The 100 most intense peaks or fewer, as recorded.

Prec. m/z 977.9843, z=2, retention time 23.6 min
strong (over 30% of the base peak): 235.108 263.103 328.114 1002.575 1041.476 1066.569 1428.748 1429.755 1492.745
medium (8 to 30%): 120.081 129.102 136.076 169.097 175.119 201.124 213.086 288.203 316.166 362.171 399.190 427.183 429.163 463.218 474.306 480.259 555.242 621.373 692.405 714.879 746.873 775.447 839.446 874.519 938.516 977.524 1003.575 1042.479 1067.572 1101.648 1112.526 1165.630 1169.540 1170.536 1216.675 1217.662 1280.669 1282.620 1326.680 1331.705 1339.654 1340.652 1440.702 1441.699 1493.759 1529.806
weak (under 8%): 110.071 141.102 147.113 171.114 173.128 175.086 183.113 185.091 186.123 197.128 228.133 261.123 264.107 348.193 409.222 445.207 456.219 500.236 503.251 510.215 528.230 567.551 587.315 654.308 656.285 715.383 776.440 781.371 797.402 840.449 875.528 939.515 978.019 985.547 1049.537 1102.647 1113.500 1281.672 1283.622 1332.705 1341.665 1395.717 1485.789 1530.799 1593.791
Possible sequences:
- DFVTPDDVQVM[Oxidation]AFSVLR 99%
Elemental formula: C87H135N21O28S; Error: +1.8 ppm; Explained intensity: 66%; Protein match: MoxR-related protein (VC_A0175, Q9KMZ1); Position in protein: 272-288; Protein's organism: Vibrio cholerae
Interpreted peaks: immonium F = 120.081; y1 = 175.119; a2 = 235.108; b2 = 263.103; b2 M+1 = 264.107; y2 = 288.203; int. PDD = 328.114; int. FVT = 348.193; b3 = 362.171; int. PDDV = 427.183; int. TPDD = 429.163; b4-18 = 445.207; b4 = 463.218; y4 = 474.306; int. PDDVQ = 555.242; y5 = 621.373; int. PDDVQV = 654.308; y6 = 692.405; y13-64^2 = 714.879; y13-64^2 M+1 = 715.383; y13^2 = 746.873; y7-64 = 775.447; y14^2 = 797.402; y7 = 839.446; y7 M+1 = 840.449; y8-64 = 874.519; y8-64 M+1 = 875.528; y8 = 938.516; y8 M+1 = 939.515; y9-64 = 1002.575; y9-64 M+1 = 1003.575; y9-17 = 1049.537; y9 = 1066.569; y9 M+1 = 1067.572; y10-64 = 1101.648; y10-64 M+1 = 1102.647; y10 = 1165.630; y11-64 = 1216.675; y11 = 1280.669; y11 M+1 = 1281.672; y13-64 = 1428.748; y13-64 M+1 = 1429.755; y13 = 1492.745; y13 M+1 = 1493.759; y14-64 = 1529.806; y14-64 M+1 = 1530.799; y14 = 1593.791

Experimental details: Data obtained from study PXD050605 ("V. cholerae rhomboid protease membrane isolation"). Sample origin: Vibrio cholerae O1 biovar El Tor str. N16961. Recorded for this sample: strain: N16961; material: membrane fraction; fraction: gel band 10. The proteins underwent trypsin digestion. Source instrument: Orbitrap Fusion Lumos.